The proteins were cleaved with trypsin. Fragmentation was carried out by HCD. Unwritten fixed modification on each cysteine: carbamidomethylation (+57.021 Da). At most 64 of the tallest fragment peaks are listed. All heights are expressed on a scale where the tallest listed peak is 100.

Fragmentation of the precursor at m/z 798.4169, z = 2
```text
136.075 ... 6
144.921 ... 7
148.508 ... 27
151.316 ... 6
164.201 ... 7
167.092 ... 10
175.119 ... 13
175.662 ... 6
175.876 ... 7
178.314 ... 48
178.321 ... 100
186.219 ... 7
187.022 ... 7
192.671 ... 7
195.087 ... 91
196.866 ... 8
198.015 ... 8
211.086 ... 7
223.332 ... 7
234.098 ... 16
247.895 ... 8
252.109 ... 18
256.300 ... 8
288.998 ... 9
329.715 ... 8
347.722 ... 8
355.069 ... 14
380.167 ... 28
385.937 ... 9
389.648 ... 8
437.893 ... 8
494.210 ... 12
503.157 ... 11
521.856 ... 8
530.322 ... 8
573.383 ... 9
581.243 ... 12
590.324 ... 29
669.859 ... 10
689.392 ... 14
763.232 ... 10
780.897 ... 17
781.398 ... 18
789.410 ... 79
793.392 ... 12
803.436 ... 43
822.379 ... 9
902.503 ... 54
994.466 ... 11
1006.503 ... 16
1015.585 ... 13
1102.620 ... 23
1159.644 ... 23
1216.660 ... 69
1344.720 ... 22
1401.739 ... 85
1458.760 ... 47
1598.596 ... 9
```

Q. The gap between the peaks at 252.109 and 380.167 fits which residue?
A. Measured gap 128.058 versus residue mass 128.059: a match to glutamine (Q).

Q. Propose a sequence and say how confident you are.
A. HGGQGGSIVNVSSVAAR, 99%

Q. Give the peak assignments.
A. y1 = 175.119, y6 = 590.324, y7 = 689.392, y8 = 803.436, y9 = 902.503, y10 = 1015.585, y11 = 1102.620, y12 = 1159.644, y13 = 1216.660, y14 = 1344.720, y15 = 1401.739, y16 = 1458.760, b2 = 195.087, b3 = 252.109, b4 = 380.167, b6 = 494.210, b7 = 581.243, b9 = 793.392, b11 = 1006.503, b3-H2O = 234.098, a2 = 167.092, p-H2O^2 = 789.410

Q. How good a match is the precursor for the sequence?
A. The m/z should be 798.4161 in theory, so the error is +1.1 ppm.

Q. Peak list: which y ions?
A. y1, y6, y7, y8, y9, y10, y11, y12, y13, y14, y15 and y16.

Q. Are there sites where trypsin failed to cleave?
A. Missed cleavages: none.